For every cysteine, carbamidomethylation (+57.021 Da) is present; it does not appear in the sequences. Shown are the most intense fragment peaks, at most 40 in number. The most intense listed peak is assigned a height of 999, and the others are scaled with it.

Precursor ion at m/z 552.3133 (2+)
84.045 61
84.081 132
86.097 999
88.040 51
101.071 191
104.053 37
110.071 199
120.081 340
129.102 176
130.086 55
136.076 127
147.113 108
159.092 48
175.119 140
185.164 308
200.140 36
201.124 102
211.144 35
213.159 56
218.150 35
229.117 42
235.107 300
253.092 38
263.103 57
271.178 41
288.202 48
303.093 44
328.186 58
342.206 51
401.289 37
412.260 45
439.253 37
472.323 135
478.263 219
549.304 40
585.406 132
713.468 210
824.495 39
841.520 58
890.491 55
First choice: DFQQLAIIR (0.99)
Mods: none
Formula: C50H82N14O14
Monoisotopic mass: 1102.6135 Da
Observed mass: 1102.612 Da
Residues whose order the peaks leave open: D1-F2
Fragment annotation:
m/z 86.10: Imm-L/I
m/z 120.08: Imm-F
m/z 235.11: a2
m/z 713.47: y6
m/z 101.07: Imm-Q
m/z 175.12: y1
m/z 472.32: y4
m/z 585.41: y5
m/z 84.05: Imm-Q-NH3
m/z 841.52: y7
m/z 263.10: b2
m/z 88.04: a1
m/z 288.20: y2
m/z 271.18: y2-NH3
m/z 824.50: y7-NH3
m/z 401.29: y3
Probably co-isolated: VIDLLAPYAK [z=2] - y1 147.11, b2 213.16, y2 218.15, b3 328.19, y4 478.26, y5 549.30, y8 890.49

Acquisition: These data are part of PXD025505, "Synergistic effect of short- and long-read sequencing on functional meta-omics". Conditions of this sample: organism: human gut metagenome; material: feces; clinical group: healthy; extract: protein fraction from sequential DNA/RNA/protein extraction, in-gel tryptic digest. Digested with trypsin. Instrument = Q Exactive HF.